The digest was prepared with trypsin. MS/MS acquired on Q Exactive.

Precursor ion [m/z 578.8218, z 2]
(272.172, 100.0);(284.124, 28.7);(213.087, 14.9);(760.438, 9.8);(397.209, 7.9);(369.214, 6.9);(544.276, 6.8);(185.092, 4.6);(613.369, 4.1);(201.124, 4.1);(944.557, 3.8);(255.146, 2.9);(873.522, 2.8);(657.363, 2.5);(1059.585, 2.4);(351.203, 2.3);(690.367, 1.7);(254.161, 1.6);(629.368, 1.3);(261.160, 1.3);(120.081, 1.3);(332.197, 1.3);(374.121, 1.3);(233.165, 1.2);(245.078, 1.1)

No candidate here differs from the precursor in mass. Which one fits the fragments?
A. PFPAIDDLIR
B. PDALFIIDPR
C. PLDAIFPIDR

Select B (PDALFIIDPR). A count of matched b and y ions gives 1 for A, 11 for B and 4 for C.

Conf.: 0.99
Labelled peaks:
ion	m/z
y2+	272.17
y5+	613.37
y6+	760.44
y7+	873.52
y8+	944.56
y9+	1059.59
b2+	213.09
b3+	284.12
b4+	397.21
b5+	544.28
b6+	657.36
y2-H2O+	254.16
y2-NH3+	255.15
a2+	185.09
a4+	369.21
a6+	629.37
internal LF-CO	233.17
internal LF	261.16
internal ALF	332.20
Imm-F	120.08